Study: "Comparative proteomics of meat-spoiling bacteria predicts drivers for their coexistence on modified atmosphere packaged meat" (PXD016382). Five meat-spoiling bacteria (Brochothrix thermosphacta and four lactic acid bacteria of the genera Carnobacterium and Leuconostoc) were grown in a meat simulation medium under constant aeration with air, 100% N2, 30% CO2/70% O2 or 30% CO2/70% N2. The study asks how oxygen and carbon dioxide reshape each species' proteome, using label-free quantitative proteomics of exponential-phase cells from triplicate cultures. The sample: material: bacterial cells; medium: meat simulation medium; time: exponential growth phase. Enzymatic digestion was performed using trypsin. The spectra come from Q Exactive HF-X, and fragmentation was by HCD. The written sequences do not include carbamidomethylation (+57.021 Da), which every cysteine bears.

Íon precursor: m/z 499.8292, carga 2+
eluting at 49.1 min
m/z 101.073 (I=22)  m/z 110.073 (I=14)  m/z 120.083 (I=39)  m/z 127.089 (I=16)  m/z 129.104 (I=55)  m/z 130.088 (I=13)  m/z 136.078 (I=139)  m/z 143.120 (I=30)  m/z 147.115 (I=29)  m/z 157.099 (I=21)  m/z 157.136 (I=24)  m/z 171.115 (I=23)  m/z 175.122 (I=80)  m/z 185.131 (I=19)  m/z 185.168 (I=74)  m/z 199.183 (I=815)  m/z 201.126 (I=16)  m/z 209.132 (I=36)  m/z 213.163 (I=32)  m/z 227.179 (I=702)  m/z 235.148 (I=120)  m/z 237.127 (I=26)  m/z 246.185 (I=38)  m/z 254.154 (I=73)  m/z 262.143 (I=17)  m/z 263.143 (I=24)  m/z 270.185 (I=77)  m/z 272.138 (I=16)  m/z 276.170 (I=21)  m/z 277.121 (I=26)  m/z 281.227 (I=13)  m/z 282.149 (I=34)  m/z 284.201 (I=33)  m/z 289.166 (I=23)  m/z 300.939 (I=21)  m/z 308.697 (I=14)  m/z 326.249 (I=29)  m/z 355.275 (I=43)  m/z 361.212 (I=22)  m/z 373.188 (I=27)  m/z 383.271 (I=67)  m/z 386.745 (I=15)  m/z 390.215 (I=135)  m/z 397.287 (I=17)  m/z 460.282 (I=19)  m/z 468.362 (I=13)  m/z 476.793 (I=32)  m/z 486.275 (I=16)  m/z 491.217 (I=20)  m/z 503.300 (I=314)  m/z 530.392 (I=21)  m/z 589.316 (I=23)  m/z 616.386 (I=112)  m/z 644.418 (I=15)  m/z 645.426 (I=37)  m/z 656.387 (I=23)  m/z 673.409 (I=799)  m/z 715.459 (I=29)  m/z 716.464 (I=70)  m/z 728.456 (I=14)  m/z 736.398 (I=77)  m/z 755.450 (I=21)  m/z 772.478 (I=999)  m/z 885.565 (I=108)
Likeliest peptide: ILVGILTNR
Confidence: 50%
Next best: ILVGIITNR, probability 50%
The I/L forms fit the peaks equally well.
Measured neutral mass: 997.644 Da
Ions assigned under the best match:
m/z 101.073 (I=22) [unassigned]  m/z 110.073 (I=14) [unassigned]  m/z 120.083 (I=39) [unassigned]  m/z 127.089 (I=16) [unassigned]  m/z 129.104 (I=55) [internal VG-CO]  m/z 130.088 (I=13) [unassigned]  m/z 136.078 (I=139) [unassigned]  m/z 143.120 (I=30) [internal GI-CO]  m/z 147.115 (I=29) [unassigned]  m/z 157.099 (I=21) [internal VG]  m/z 157.136 (I=24) [unassigned]  m/z 171.115 (I=23) [internal GI]  m/z 175.122 (I=80) [y1]  m/z 185.131 (I=19) [unassigned]  m/z 185.168 (I=74) [internal LV-CO]  m/z 199.183 (I=815) [a2]  m/z 201.126 (I=16) [unassigned]  m/z 209.132 (I=36) [unassigned]  m/z 213.163 (I=32) [internal LV]  m/z 227.179 (I=702) [b2]  m/z 235.148 (I=120) [unassigned]  m/z 237.127 (I=26) [unassigned]  m/z 246.185 (I=38) [unassigned]  m/z 254.154 (I=73) [unassigned]  m/z 262.143 (I=17) [unassigned]  m/z 263.143 (I=24) [unassigned]  m/z 270.185 (I=77) [internal LVG]  m/z 272.138 (I=16) [y2-NH3]  m/z 276.170 (I=21) [unassigned]  m/z 277.121 (I=26) [unassigned]  m/z 281.227 (I=13) [unassigned]  m/z 282.149 (I=34) [unassigned]  m/z 284.201 (I=33) [internal GIL]  m/z 289.166 (I=23) [y2]  m/z 300.939 (I=21) [unassigned]  m/z 308.697 (I=14) [y5++]  m/z 326.249 (I=29) [b3]  m/z 355.275 (I=43) [a4]  m/z 361.212 (I=22) [unassigned]  m/z 373.188 (I=27) [y3-NH3]  m/z 383.271 (I=67) [b4]  m/z 386.745 (I=15) [y7++]  m/z 390.215 (I=135) [y3]  m/z 397.287 (I=17) [unassigned]  m/z 460.282 (I=19) [unassigned]  m/z 468.362 (I=13) [unassigned]  m/z 476.793 (I=32) [unassigned]  m/z 486.275 (I=16) [y4-NH3]  m/z 491.217 (I=20) [unassigned]  m/z 503.300 (I=314) [y4]  m/z 530.392 (I=21) [unassigned]  m/z 589.316 (I=23) [unassigned]  m/z 616.386 (I=112) [y5]  m/z 644.418 (I=15) [unassigned]  m/z 645.426 (I=37) [unassigned]  m/z 656.387 (I=23) [y6-NH3]  m/z 673.409 (I=799) [y6]  m/z 715.459 (I=29) [unassigned]  m/z 716.464 (I=70) [unassigned]  m/z 728.456 (I=14) [unassigned]  m/z 736.398 (I=77) [unassigned]  m/z 755.450 (I=21) [y7-NH3]  m/z 772.478 (I=999) [y7]  m/z 885.565 (I=108) [y8]